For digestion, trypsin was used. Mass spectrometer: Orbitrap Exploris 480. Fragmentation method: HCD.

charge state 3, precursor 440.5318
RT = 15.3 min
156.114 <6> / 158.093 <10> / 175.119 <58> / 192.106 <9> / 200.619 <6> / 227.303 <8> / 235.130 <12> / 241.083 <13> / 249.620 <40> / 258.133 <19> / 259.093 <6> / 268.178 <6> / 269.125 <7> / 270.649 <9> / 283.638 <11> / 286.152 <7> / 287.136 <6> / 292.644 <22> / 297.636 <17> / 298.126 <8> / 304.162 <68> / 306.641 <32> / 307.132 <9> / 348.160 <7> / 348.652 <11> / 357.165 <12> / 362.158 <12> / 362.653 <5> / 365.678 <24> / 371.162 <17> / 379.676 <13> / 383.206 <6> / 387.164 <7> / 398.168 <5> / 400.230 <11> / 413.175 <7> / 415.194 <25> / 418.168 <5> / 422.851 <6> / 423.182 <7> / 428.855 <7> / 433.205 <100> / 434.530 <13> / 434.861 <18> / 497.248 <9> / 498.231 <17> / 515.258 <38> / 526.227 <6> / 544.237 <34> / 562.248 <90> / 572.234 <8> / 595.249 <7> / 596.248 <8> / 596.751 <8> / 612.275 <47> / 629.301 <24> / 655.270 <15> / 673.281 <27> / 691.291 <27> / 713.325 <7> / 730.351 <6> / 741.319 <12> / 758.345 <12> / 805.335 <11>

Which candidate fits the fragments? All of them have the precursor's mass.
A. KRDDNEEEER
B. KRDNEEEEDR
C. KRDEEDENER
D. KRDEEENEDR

A
Per candidate, the matched b and y ions number 14 for A, 4 for B, 5 for C and 4 for D.

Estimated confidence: 99%
Peak identities:
433.205 → y3
562.248 → y4
304.162 → y2
175.119 → y1
612.275 → b5-17
249.620 → b4-17^2
515.258 → b4
544.237 → y4-18
306.641 → b5-17^2
691.291 → y5
673.281 → y5-18
415.194 → y3-18
629.301 → b5
258.133 → b4^2
434.861 → prec-17^3
498.231 → b4-17
371.162 → b6-17^2
241.083 → internal-EE-18
434.530 → prec-18^3
379.676 → b6^2
758.345 → b6
741.319 → b6-17
805.335 → y6
400.230 → b3
158.093 → y1-17
192.106 → b3-17^2
497.248 → b4-18
596.751 → y9^2+i
596.248 → y9^2
387.164 → internal-RDD
286.152 → y2-18
200.619 → b3^2
268.178 → b2-17
259.093 → internal-EE
383.206 → b3-17
730.351 → a6
287.136 → y2-17